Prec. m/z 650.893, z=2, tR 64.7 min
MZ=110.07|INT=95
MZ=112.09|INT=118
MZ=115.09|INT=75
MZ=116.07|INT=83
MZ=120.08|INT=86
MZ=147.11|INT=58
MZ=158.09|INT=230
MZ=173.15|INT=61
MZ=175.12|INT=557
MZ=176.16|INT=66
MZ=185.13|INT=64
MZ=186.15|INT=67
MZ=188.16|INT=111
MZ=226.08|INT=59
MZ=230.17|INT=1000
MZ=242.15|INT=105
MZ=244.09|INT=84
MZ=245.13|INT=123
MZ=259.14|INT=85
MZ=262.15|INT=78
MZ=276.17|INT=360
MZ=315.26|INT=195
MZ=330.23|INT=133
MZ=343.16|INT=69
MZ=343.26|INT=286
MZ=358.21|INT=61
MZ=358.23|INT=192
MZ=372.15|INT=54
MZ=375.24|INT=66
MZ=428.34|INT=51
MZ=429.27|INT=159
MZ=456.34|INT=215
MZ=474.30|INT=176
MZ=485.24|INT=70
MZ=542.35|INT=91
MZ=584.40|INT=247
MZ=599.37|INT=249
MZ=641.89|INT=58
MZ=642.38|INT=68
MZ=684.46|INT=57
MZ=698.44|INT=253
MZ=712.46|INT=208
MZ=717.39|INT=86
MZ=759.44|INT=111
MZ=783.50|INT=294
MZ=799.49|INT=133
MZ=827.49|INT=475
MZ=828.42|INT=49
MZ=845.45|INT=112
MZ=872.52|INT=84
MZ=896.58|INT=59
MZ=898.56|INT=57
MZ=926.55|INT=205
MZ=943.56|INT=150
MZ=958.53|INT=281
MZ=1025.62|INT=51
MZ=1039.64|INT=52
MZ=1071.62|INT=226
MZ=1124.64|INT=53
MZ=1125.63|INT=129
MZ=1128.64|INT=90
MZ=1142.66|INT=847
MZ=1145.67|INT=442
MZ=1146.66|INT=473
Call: (tmt)-QALGIALETR
Certainty: 99%
Chemical formula: C54[13C]4H102N15[15N]O17
Explained intensity: 40%
Neutral mass: 1299.771 Da
Order not shown by the fragments: none
Identified fragments: 112.09 imm(R-NH3), 158.09 y1-NH3, 175.12 y1, 230.17 cleaved tag, 242.15 internal-ALG, 259.14 y2-NH3, 276.17 y2, 330.23 a1, 358.23 b1, 429.27 b2, 542.35 b3, 599.37 b4, 641.89 p-H2O²⁺, 642.38 p-NH3²⁺, 684.46 a5, 712.46 b5, 759.44 y7, 783.50 b6, 872.52 y8, 896.58 b7, 943.56 y9, 1025.62 b8
Apparently also in the isolation window: (tmt)-LLQNEVLSR, 2+, precursor 650.89. Ions: 262.15 y2, 375.24 y3, 456.34 b2, 474.30 y4, 584.40 b3, 698.44 b4, 717.39 y6, 827.49 b5, 845.45 y7, 926.55 b6, 958.53 y8, 1039.64 b7

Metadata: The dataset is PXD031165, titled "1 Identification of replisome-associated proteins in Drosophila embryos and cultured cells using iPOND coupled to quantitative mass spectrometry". Material from Drosophila melanogaster was analysed. Sample conditions: extract: iPOND streptavidin pull-down of EdU-labelled nascent chromatin; multiplexed conditions: EdU pulse and thymidine chase replicates. The protease used was trypsin. Fragmentation | HCD.